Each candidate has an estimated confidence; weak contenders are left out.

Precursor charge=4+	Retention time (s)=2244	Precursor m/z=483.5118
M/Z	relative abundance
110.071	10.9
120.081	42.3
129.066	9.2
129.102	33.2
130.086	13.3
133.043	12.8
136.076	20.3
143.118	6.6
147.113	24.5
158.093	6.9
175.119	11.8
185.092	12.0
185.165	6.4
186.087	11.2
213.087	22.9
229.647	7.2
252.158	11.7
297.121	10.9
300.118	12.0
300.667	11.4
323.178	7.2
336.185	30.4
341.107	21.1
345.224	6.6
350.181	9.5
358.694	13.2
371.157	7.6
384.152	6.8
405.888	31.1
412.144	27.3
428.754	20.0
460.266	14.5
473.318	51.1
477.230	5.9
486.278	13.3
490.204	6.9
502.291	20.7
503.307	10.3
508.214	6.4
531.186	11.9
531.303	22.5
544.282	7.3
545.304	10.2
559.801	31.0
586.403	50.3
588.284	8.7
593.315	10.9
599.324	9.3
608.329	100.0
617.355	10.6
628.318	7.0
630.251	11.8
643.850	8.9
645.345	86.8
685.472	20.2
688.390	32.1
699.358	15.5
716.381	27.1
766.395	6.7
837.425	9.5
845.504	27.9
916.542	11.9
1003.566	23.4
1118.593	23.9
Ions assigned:
147.113 → y1
473.318 → y4
586.403 → y5
685.472 → y6
845.504 → y7
916.542 → y8
1003.566 → y9
502.291 → y9++
1118.593 → y10
559.801 → y10++
608.329 → y11++
405.888 → y11+++
643.850 → y12++
460.266 → b4
531.303 → b5
645.345 → b6
323.178 → b6++
716.381 → b7
358.694 → b7++
129.102 → y1-H2O
130.086 → y1-NH3
599.324 → y11-H2O++
628.318 → b6-NH3
699.358 → b7-NH3
350.181 → b7-NH3++
503.307 → a5
617.355 → a6
688.390 → a7
158.093 → AN-CO internal
185.092 → PD-CO internal
186.087 → AN internal
213.087 → PD internal
300.118 → PDS internal
371.157 → APDS internal
531.186 → PDSAC(cam) internal
630.251 → PDSAC(cam)V internal
120.081 → imm(F)
133.043 → imm(C(cam))
Likeliest peptide: GRVFANAPDSAC(cam)VIGLRK (prob. 0.99)
Modified residues: carbamidomethylation on C12
Elemental formula: C83H139N27O24S
Calculated monoisotopic mass: 1930.0207 Da
Cleavages seen: 12 of 17
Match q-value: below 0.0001
Measured neutral mass: 1930.018 Da
Residues the ladder does not order: G1-F4, G15-R17

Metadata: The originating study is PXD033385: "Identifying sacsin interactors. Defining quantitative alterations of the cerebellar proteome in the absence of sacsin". The study's record names Homo sapiens and Mus musculus. The sample: strain: C57BL/6; material: cerebellum; genotype: Sacs knockout; extract: whole tissue lysate (8 M urea); method: Orbitrap Exploris 480. The protease here was trypsin. Fragmentation mode: HCD.